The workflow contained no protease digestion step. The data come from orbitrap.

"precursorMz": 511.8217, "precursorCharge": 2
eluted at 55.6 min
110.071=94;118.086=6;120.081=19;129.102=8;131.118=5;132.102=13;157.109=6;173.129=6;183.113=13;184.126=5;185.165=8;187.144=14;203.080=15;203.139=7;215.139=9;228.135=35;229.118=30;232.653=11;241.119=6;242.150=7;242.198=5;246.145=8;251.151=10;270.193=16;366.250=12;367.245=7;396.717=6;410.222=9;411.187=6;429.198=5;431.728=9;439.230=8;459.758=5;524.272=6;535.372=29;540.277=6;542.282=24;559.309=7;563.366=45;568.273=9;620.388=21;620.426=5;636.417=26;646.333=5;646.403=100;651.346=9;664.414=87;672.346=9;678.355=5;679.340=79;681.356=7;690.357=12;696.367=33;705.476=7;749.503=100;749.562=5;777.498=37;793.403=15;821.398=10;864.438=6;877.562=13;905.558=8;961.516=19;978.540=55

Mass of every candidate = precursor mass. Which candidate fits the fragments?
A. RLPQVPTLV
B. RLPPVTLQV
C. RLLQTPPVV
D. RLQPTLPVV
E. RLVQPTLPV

It's B: RLPPVTLQV.

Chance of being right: 0.99
Fragment ions:
m/z 646.403: b6-H2O
m/z 749.503: a7
m/z 664.414: b6
m/z 563.366: b5
m/z 777.498: b7
m/z 228.135: y2-H2O
m/z 229.118: y2-NH3
m/z 535.372: a5
m/z 636.417: a6
m/z 270.193: b2
m/z 877.562: a8
m/z 232.653: b4^2
m/z 905.558: b8
m/z 246.145: y2
m/z 367.245: b3
m/z 118.086: y1
m/z 242.198: a2